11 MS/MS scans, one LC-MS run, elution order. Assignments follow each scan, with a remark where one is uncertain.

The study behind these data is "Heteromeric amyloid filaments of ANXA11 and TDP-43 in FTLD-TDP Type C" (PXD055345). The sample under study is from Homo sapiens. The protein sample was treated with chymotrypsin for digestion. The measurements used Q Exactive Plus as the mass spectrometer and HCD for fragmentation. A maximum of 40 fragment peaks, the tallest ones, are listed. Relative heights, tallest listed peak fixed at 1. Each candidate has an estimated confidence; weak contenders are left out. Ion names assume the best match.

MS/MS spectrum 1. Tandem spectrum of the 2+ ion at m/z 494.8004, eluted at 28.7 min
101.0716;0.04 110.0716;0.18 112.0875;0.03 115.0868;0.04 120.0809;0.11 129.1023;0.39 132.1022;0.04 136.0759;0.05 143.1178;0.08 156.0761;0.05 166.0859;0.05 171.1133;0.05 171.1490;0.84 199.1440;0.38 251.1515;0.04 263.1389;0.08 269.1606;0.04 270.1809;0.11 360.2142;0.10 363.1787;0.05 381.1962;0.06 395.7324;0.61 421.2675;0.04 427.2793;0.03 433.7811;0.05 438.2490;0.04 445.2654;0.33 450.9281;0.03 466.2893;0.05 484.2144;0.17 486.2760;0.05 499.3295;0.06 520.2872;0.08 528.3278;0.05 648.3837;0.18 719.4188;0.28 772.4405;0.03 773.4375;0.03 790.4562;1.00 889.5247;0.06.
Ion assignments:
ion	m/z
y1+	166.0859
y2+	263.1389
y4+	520.2872
y5+	648.3837
y6+	719.4188
y6++	360.2142
y7+	790.4562
y7++	395.7324
y8+	889.5247
y8++	445.2654
b2+	199.1440
b3+	270.1809
y7-H2O+	772.4405
a2+	171.1490
int. VA-CO	143.1178
int. VA	171.1133
int. AAKR	427.2793
imm. R-NH3	112.0875
imm. F	120.0809
Peptide: VVAAKRTPF
Assignment confidence: high
Runners-up: nothing close
Calculated mass: 987.5866 Da | Error: -0.3 ppm | Protein match: 3-ketoacyl-CoA thiolase, mitochondrial (ACAA2, P42765) | Protein's organism: Homo sapiens | Residues whose order the peaks leave open: R6-T7

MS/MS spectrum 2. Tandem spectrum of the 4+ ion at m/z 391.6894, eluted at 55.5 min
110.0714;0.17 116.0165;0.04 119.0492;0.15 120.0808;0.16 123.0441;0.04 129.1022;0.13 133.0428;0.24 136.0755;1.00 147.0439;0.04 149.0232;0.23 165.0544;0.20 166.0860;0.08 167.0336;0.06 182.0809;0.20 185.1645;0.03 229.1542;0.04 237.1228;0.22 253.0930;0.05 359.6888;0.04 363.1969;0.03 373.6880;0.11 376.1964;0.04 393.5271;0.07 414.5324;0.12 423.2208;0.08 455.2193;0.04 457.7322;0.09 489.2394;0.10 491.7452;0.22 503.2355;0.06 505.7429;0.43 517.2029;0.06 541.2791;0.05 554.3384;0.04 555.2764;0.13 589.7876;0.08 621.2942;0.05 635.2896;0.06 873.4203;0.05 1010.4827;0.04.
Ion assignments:
ion	m/z
y1+	182.0809
b4+	517.2029
b7+	873.4203
b8+	1010.4827
b8++	505.7429
b9++	555.2764
b10++	635.2896
a2+	237.1228
int. HD	253.0930
imm. H	110.0714
imm. C(cam)	133.0428
imm. Y	136.0755
Peptide: TYHDSRIHVC[+57.0215]LY
Assignment confidence: high
Runners-up: nothing close
Calculated mass: 1562.7300 Da | Error: -1.0 ppm | Residues whose order the peaks leave open: T1-D4, S5-I7

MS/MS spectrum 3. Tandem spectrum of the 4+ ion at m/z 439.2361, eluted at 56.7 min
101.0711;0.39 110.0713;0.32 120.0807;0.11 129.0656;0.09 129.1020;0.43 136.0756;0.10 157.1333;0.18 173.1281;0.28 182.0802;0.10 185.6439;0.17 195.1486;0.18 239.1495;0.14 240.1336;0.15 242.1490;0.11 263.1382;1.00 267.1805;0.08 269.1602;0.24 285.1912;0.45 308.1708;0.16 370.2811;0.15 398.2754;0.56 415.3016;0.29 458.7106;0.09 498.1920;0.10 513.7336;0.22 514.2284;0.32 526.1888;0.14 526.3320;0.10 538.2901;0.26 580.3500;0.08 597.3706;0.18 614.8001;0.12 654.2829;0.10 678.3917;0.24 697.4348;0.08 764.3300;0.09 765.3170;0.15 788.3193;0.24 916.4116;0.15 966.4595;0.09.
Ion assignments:
ion	m/z
y2+	263.1382
y7+	788.3193
y8+	916.4116
y8++	458.7106
y11++	614.8001
b3+	285.1912
b4+	398.2754
b5+	526.3320
b6+	597.3706
y9-H2O++	513.7336
y9-NH3++	514.2284
b3-H2O+	267.1805
b6-NH3+	580.3500
a4+	370.2811
int. IQ	242.1490
imm. Q	101.0711
imm. H	110.0713
imm. F	120.0807
Peptide: KGVIQAIQKSDEGHPF
Assignment confidence: fairly high
Runners-up: nothing close
Calculated mass: 1752.9159 Da | Error: -0.3 ppm | Protein match: Reticulon-4 (RTN4, Q9NQC3) | Protein's organism: Homo sapiens | Residues whose order the peaks leave open: K1-V3, I7-Q8, S10-H14, P15-F16

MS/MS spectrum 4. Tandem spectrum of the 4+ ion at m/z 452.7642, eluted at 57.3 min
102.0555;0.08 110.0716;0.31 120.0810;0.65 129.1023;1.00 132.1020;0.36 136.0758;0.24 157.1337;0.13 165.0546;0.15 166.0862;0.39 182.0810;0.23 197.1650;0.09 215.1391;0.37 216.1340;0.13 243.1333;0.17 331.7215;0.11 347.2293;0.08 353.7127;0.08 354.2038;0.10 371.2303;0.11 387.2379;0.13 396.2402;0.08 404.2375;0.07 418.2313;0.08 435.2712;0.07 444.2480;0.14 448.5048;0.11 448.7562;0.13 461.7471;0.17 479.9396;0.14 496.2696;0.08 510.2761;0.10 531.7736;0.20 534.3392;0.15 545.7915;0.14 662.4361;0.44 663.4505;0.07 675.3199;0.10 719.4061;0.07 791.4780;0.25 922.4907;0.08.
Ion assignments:
ion	m/z
y1+	132.1020
y3+	347.2293
y13++	719.4061
y13+++	479.9396
b3+	371.2303
b3-NH3+	354.2038
p-NH3++++	448.5048
imm. E	102.0555
imm. H	110.0716
p-NH3++++ 13C	448.7562
Peptide: KLEPSNKTIHAELSKL
Assignment confidence: low
Runners-up: nothing close

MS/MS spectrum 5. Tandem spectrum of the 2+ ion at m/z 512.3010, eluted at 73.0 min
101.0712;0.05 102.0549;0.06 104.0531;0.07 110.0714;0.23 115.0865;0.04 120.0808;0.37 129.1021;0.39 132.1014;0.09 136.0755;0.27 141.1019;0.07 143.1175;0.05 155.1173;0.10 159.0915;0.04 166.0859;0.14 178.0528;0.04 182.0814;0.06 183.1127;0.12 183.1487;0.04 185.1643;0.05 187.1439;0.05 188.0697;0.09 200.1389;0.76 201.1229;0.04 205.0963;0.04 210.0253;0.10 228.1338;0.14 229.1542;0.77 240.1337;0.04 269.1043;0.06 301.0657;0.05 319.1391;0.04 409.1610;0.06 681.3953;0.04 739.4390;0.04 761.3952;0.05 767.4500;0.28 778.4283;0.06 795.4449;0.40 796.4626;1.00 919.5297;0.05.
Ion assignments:
ion	m/z
y1+	132.1014
y2+	229.1542
y7+	739.4390
y8+	796.4626
b2+	228.1338
b8+	795.4449
a2+	200.1389
a8+	767.4500
Peptide: NIGSRGPLPL
Assignment confidence: fairly high
Runners-up: nothing close
Calculated mass: 1022.5873 Da | Error: +0.2 ppm | Protein match: Matrin-3 (MATR3, P43243) | Protein's organism: Homo sapiens | Residues whose order the peaks leave open: N1-I2, S4-L8

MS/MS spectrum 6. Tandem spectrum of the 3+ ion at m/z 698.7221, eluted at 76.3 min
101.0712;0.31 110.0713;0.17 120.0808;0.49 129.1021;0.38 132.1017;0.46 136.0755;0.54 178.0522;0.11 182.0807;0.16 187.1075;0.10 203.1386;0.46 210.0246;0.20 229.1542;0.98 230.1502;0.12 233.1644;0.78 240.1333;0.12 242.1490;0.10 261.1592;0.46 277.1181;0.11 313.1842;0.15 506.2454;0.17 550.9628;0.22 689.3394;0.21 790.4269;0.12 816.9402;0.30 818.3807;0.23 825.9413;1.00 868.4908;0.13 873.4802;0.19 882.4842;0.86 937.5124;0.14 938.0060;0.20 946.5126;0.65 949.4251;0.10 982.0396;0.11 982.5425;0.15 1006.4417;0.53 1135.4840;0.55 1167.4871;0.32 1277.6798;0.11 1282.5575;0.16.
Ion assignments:
ion	m/z
y1+	132.1017
y2+	203.1386
y16++	868.4908
b14++	790.4269
b15++	825.9413
b16++	882.4842
b17++	946.5126
b18++	982.0396
y3-H2O+	313.1842
b2-H2O+	240.1333
b9-H2O+	937.5124
b15-H2O++	816.9402
b16-H2O++	873.4802
b17-NH3++	938.0060
a2+	230.1502
imm. Q	101.0712
b18++ 13C	982.5425
Peptide: EKTKPVTGNLRPEEALQAL
Assignment confidence: fairly high
Runners-up: nothing close
Calculated mass: 2093.1481 Da | Error: -1.7 ppm | Protein match: Cytoplasmic dynein 1 heavy chain 1 (DYNC1H1, Q14204) | Protein's organism: Homo sapiens | Residues whose order the peaks leave open: E1-T3, K4-E14

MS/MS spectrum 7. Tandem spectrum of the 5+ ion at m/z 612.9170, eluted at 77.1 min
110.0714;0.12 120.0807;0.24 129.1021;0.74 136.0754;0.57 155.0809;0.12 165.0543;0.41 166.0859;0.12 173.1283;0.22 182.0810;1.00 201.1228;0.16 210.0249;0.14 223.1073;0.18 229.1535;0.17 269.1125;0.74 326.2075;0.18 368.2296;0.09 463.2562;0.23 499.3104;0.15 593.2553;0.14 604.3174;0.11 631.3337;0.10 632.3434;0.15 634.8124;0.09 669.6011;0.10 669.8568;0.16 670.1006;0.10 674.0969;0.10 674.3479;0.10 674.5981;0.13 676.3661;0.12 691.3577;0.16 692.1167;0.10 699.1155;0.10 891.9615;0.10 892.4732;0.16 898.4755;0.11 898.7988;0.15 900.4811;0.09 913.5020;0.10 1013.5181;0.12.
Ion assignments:
ion	m/z
y1+	182.0810
y2+	269.1125
b8+	913.5020
b16++	891.9615
b25+++	898.4755
imm. Y	136.0754
Peptide: KVQQKDVSDEDVARAINQKLGDTPGVSY
Assignment confidence: low
Runners-up: nothing close

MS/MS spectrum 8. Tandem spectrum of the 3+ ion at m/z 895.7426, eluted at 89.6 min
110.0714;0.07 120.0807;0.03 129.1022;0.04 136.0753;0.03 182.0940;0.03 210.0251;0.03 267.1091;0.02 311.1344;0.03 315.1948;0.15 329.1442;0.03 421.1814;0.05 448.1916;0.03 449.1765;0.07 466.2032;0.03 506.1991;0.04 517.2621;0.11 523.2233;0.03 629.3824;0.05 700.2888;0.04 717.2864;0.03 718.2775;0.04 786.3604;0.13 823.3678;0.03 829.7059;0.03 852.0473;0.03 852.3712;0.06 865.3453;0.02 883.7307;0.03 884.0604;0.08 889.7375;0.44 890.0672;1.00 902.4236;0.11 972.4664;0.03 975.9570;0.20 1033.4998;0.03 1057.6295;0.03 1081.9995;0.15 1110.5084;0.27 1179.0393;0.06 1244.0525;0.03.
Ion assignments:
ion	m/z
y5+	629.3824
y5++	315.1948
y9++	517.2621
y16++	902.4236
y17++	975.9570
y19++	1081.9995
y20++	1110.5084
y21++	1179.0393
y21+++	786.3604
b3+	329.1442
b4+	466.2032
b5+	523.2233
b2-H2O+	182.0940
b3-H2O+	311.1344
b4-H2O+	448.1916
b4-NH3+	449.1765
b5-NH3+	506.1991
b7-H2O+	717.2864
b7-NH3+	718.2775
b8-NH3+	865.3453
p-H2O+++	889.7375
p-NH3+++	890.0672
int. EH	267.1091
int. EHGP	421.1814
imm. H	110.0714
imm. F	120.0807
Peptide: QAEHGPDFPWSVGEDMSADGRRQL
Assignment confidence: fairly high
Runners-up: nothing close
Calculated mass: 2684.2038 Da | Error: +0.8 ppm | Protein match: Phosphatidylserine lipase ABHD16A (ABHD16A, O95870) | Protein's organism: Homo sapiens | Residues whose order the peaks leave open: Q1-E3, P6-D7, P9-D15, M16-D19, G20-L24

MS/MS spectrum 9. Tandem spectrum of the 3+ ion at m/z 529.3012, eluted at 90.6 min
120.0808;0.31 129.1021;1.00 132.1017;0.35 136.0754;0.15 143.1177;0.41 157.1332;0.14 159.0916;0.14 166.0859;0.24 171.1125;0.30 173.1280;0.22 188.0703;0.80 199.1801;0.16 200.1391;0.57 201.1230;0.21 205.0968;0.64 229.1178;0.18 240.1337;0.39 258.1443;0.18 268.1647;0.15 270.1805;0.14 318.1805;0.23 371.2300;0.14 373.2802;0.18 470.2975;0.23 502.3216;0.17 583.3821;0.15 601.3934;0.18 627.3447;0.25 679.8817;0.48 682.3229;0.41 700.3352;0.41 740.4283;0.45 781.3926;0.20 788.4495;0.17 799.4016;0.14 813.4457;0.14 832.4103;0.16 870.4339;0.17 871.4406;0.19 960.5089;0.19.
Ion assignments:
ion	m/z
y1+	132.1017
y8+	832.4103
y9+	960.5089
y13++	679.8817
a2+	200.1391
Peptide: NIATIIKDGERATAL
Assignment confidence: fairly high
Runners-up: nothing close
Calculated mass: 1584.8835 Da | Error: -1.1 ppm | Protein match: Serine/threonine-protein kinase 32C (STK32C, Q86UX6) | Protein's organism: Homo sapiens | Residues whose order the peaks leave open: N1-I2, A3-I6, D8-A14

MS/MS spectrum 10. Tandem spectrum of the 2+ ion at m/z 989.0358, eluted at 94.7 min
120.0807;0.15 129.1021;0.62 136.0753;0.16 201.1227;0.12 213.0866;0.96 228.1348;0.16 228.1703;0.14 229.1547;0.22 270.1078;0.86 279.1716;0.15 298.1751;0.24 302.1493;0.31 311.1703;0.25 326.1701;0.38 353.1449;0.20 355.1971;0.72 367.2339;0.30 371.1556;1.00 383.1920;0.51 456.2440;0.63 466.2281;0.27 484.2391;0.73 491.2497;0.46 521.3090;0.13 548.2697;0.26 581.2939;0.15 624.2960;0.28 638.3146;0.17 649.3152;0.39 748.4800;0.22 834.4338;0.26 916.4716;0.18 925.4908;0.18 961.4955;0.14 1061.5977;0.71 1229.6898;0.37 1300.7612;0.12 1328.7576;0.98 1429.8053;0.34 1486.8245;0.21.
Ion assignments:
ion	m/z
y2+	279.1716
y4+	491.2497
y5+	548.2697
y6+	649.3152
y9+	916.4716
b2+	228.1703
b10+	1061.5977
b12+	1229.6898
b13+	1328.7576
b14+	1429.8053
b15+	1486.8245
a13+	1300.7612
int. GPD	270.1078
int. PVN	311.1703
int. PDI	326.1701
int. VTGP	355.1971
int. TGPD	371.1556
int. DPAV	383.1920
int. PLPVN	521.3090
int. PTDPAV	581.2939
int. PVNPTD	624.2960
imm. F	120.0807
Peptide: VKPLPVNPTDPAVTGPDIF
Assignment confidence: fairly high
Runners-up: nothing close
Calculated mass: 1976.0619 Da | Error: -2.4 ppm | Protein match: Tyrosine-protein phosphatase non-receptor type 23 (PTPN23, Q9H3S7) | Protein's organism: Homo sapiens | Residues whose order the peaks leave open: V1-K2, P3-D10, P11-A12, P16-D17, I18-F19

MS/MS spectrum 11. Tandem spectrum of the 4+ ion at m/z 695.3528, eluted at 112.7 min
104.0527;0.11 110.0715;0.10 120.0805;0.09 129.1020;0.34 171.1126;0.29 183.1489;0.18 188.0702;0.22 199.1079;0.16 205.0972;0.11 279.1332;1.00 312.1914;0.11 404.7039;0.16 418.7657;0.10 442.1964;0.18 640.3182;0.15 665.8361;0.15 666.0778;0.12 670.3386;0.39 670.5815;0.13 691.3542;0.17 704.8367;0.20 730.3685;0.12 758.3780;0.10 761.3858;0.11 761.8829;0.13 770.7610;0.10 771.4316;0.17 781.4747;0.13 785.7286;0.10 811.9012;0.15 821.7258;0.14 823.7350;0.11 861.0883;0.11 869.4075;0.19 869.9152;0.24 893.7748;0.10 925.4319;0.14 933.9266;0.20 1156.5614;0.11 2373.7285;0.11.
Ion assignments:
ion	m/z
y2+	279.1332
y3+	442.1964
y6++	404.7039
y10++	640.3182
y11++	704.8367
y12++	761.3858
y13++	811.9012
y14++	869.4075
y15++	933.9266
b2+	199.1079
b3+	312.1914
b7+	781.4747
b18+++	691.3542
y15-NH3++	925.4319
a2+	171.1126
imm. M	104.0527
imm. H	110.0715
y12++ 13C	761.8829
y14++ 13C	869.9152
Peptide: TPIIKDIMEDTIEDKLDTKHYPY
Assignment confidence: high
Runners-up: nothing close
Calculated mass: 2777.3833 Da | Error: -0.5 ppm | Protein match: Syntaxin-binding protein 1 (STXBP1, P61764) | Protein's organism: Homo sapiens | Residues whose order the peaks leave open: T1-P2, I4-I7, D14-D17, K19-H20, P22-Y23